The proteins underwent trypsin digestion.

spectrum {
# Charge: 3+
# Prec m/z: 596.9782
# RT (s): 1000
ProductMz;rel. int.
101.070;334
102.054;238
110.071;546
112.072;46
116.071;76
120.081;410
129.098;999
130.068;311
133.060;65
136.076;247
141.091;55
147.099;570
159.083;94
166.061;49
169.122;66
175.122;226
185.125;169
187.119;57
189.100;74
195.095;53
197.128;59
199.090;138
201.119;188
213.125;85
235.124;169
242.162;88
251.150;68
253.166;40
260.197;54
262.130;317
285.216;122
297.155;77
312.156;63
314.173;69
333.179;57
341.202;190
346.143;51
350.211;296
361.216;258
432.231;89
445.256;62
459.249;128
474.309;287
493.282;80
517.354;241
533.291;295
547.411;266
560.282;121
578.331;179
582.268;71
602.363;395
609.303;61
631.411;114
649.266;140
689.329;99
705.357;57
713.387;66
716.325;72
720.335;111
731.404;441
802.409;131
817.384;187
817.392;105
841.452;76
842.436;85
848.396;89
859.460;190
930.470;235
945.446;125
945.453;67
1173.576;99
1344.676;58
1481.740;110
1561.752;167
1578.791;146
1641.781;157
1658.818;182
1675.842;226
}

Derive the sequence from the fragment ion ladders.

The neutral mass of the precursor (m/z 596.9782, 3+) is 1787.913 Da.

We read the y series from the C-terminus, starting from water plus a proton (19.018):
y1 175.122: +156.104 = R
y? 361.216: +186.094 = perhaps W, or S + V (order unknown)
y? 474.309: +113.093 = L/I
y? 602.363: +128.054 = Q
y? 731.404: +129.041 = E
y? 859.460: +128.056 = Q
y? 1344.676: +485.216 = a gap (residues unknown)
y? 1481.740: +137.064 = H
y? 1578.791: +97.051 = P
y? 1675.842: +97.051 = P
From the end of the y ladder to the whole peptide (MH+): 113.08 = L/I

b series (read from the N-terminus; start 1.007, a proton):
b? 445.256: +444.249 = a gap (residues unknown)
b? 802.409: +357.153 = a gap (residues unknown)
b? 930.470: +128.061 = Q

Together the steps give LPPH<gap 357.153>QQEQL<gap 186.094>R, with each open stretch written as its mass. L = Leu or Ile.

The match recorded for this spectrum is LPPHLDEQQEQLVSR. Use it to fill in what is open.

- LDE: calculated 357.154, observed 357.153
- VS: calculated 186.100, observed 186.094
Peptide mass: 1787.917 Da (calculated).

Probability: 0.99
Ions assigned: y1 175.12 | y3 361.22 | y4 474.31 | y5 602.36 | y6 731.40 | y7 859.46 | y11 1344.68 | y12 1481.74 | y13 1578.79 | y14 1675.84 | b4 445.26 | b7 802.41 | b8 930.47 | y6-H2O 713.39 | y7-H2O 841.45 | y7-NH3 842.44 | y13-NH3 1561.75 | y14-NH3 1658.82 | int PPHLD 560.28 | int PPHLDE 689.33 | int PHLDEQ 720.34 | Q immonium 101.07 | E immonium 102.05 | H immonium 110.07